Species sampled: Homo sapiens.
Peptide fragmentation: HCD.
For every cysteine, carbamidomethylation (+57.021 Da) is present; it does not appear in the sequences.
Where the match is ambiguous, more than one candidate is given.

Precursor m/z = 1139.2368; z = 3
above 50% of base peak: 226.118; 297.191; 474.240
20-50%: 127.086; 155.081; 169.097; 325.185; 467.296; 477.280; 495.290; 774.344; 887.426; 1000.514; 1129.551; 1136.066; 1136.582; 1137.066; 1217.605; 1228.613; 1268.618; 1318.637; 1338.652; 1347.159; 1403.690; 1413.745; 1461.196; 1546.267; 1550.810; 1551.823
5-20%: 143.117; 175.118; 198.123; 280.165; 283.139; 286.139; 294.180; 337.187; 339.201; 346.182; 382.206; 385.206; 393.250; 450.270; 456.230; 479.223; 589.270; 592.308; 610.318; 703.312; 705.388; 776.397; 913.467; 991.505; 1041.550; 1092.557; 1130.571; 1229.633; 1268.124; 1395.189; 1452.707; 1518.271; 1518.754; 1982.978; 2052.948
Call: PAVGIDLGTTYSCVGVFQHGKVEIIANDQGNR
Confidence: tentative, 55%
Alternatives: PAVGIDGLTTYSCVGVFQHGKVEIIANDQGNR (tentative, 40%)
The peaks leave doubt about the order of one residue pair.
Ions assigned (best match): b2 (169.097) | y1 (175.118) | int. GID (286.139) | a4 (297.191) | b4 (325.185) | y3 (346.182) | int. VGID (385.206) | y4-H2O (456.230) | y4 (474.240) | y5 (589.270) | y6 (703.312) | b8-H2O (705.388) | y7 (774.344) | y8 (887.426) | y16 2+ (913.467) | y18 2+ (991.505) | y9 (1000.514) | y10 (1129.551) | y11 (1228.613) | y24-NH3 2+ (1338.652) | y24 2+ (1347.159) | y13 (1413.745) | y28 2+ (1546.267) | y14 (1550.810) | y14 isotope (1551.823)